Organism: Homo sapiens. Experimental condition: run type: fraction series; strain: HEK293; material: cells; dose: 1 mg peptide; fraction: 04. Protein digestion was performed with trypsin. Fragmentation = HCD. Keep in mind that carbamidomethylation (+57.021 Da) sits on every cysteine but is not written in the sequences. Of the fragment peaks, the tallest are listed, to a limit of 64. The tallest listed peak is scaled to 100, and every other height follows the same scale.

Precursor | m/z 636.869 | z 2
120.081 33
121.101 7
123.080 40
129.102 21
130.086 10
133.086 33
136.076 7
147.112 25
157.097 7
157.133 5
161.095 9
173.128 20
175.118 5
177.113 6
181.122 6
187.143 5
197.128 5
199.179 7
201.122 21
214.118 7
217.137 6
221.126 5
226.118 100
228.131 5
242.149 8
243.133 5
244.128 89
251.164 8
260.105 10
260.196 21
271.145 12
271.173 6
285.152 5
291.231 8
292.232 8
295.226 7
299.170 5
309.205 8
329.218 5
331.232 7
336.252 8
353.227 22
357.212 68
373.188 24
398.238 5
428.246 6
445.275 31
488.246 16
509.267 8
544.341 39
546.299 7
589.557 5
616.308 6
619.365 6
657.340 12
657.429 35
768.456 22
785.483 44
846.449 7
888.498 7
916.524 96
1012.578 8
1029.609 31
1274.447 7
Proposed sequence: [Carbamyl]-SIIMQIVNALK (99%)
Molecular formula: C56H101N15O16S
Intensity explained: 66%
Bond coverage: 9 of 10
Protein match: Serine/threonine-protein kinase tousled-like 2 (TLK2, Q86UE8)
Ions assigned: 129.102 = y1-18 | 130.086 = y1-17 | 147.112 = y1 | 214.118 = VN internal | 226.118 = b2-18 | 242.149 = QI internal | 244.128 = b2 | 260.105 = MQ internal | 260.196 = y2 | 285.152 = VNA internal | 299.170 = NAL internal | 329.218 = y6(2+) | 331.232 = y3 | 357.212 = b3 | 373.188 = IMQ internal | 398.238 = IVNA internal | 428.246 = y4-17 | 445.275 = y4 | 488.246 = b4 | 544.341 = y5 | 616.308 = b5 | 657.429 = y6 | 768.456 = y7-17 | 785.483 = y7 | 916.524 = y8 | 1012.578 = y9-17 | 1029.609 = y9